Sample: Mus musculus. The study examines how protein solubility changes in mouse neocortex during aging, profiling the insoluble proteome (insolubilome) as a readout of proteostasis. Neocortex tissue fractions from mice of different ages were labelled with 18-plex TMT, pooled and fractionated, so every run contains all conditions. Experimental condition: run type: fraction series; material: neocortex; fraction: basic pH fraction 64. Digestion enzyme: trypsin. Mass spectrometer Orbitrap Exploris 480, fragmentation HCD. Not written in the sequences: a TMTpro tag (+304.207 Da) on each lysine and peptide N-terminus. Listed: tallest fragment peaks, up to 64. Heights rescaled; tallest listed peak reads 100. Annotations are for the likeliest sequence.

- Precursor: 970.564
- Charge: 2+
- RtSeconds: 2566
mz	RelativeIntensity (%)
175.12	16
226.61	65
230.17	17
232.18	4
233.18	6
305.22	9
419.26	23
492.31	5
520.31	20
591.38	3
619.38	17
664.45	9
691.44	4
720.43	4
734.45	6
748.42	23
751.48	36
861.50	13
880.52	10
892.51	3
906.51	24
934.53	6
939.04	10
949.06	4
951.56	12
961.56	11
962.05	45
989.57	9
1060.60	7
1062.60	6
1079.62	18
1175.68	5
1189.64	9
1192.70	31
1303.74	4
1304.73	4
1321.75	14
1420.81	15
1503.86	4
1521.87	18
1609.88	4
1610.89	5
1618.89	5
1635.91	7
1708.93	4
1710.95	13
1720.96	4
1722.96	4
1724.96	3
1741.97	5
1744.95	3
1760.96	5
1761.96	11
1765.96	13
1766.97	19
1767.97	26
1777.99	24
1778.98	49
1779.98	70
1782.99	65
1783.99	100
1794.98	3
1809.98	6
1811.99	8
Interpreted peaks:
- 175.12: y1 +R
- 664.45: y3 +GK
- 751.48: y4 +S
- 880.52: y5 +E
- 951.56: y6 +A
- 1079.62: y7 +Q
- 1192.70: y8 +L
- 1321.75: y9 +E
- 1420.81: y10 +V
- 1521.87: y11 +T
- 419.26: b1 +N
- 520.31: b2 +T
- 619.38: b3 +V
- 748.42: b4 +E
- 861.50: b5 +L
- 989.57: b6 +Q
- 1060.60: b7 +A
- 1189.64: b8 +E
- 734.45: y4-NH3
- 934.53: y6-NH3
- 1062.60: y7-NH3
- 1175.68: y8-NH3
- 1303.74: y9-H2O
- 1503.86: y11-H2O
- 492.31: a2
- 591.38: a3
- 720.43: a4
- 961.56: parent-H2O++
- 962.05: parent-NH3++
- 305.22: whole tag
What it could be: {"NTVELQAESGKR": "99%"}
Mods: only the fixed ones
Monoisotopic mass: 1939.0984 Da
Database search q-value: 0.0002
Source protein: Protein phosphatase 1G (Ppm1g, Q61074)
Residues: 506-517
Protein's organism: Mus musculus
Measured neutral mass: 1939.113 Da